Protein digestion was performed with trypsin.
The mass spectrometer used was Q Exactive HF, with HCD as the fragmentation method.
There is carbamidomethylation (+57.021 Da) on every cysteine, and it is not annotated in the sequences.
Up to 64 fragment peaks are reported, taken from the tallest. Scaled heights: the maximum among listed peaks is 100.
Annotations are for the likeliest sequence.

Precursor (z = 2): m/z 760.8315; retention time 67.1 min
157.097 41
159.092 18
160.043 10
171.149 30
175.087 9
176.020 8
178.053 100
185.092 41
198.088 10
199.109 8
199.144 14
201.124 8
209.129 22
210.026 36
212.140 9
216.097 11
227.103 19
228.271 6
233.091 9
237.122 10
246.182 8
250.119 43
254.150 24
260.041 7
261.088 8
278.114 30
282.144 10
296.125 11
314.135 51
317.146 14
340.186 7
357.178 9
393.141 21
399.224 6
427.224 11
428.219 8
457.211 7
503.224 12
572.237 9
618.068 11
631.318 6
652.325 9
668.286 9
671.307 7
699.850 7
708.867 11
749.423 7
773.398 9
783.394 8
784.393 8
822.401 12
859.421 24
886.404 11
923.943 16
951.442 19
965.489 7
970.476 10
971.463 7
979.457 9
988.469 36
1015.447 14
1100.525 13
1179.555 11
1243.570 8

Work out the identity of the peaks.
457.21: y3 +M[Oxidation]YK
572.24: y4 +D
886.40: y7 +SNI
1015.45: y8 +E
1243.57: y10 +DI
278.11: b2 +NY
393.14: b3 +D
668.29: y5-17
822.40: y7-64
951.44: y8-64
1179.56: y10-64
261.09: b2-17
250.12: a2

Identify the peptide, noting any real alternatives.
{"NYDIESNIDM[Oxidation]YK": "99%"}